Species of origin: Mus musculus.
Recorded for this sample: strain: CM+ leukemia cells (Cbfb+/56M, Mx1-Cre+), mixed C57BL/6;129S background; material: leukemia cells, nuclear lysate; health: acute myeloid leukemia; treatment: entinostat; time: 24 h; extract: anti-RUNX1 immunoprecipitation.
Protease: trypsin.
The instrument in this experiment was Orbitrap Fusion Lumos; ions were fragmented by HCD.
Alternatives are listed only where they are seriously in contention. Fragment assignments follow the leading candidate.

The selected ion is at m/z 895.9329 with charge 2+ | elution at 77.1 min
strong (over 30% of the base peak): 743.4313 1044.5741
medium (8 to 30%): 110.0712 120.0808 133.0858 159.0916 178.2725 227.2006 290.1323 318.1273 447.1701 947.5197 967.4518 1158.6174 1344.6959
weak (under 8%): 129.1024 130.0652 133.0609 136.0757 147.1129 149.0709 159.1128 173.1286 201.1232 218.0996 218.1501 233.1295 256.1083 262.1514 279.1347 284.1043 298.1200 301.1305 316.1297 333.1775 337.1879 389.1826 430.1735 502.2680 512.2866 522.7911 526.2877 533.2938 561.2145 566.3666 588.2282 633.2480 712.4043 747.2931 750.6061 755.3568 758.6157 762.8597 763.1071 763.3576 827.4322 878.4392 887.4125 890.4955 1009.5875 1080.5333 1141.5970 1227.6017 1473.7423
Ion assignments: y1 (147.11) | y2 (218.15) | y3 (333.18) | y5 (533.29) | y7 (743.43) | y8 (890.50) | y9 (947.52) | y10 (1044.57) | y10²⁺ (522.79) | y11 (1158.62) | y12 (1344.70) | y13 (1473.74) | b2 (318.13) | b3 (447.17) | b4 (633.25) | b5 (747.29) | y1-H2O (129.10) | y2-NH3 (201.12) | y11-NH3 (1141.60) | a2 (290.13) | p-NH3²⁺ (887.41) | EW-H2O internal (298.12) | WN internal (301.13) | EW internal (316.13) | EWN internal (430.17) | PGFPL internal (512.29) | PLSID internal (526.29) | MEWN internal (561.21) | immonium F (120.08) | immonium W (159.09)
Leading candidate: WMEWNPGFPLSIDAK (99%)
Chemical formula: C85H119N19O22S
Precursor mass error: +0.8 ppm
Cleavages seen: 11 of 14
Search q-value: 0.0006
Protein match: Polyunsaturated fatty acid 5-lipoxygenase (Alox5, P48999)
Species: Mus musculus
Stretches of unproven order: W1-M2, P9-L10, S11-I12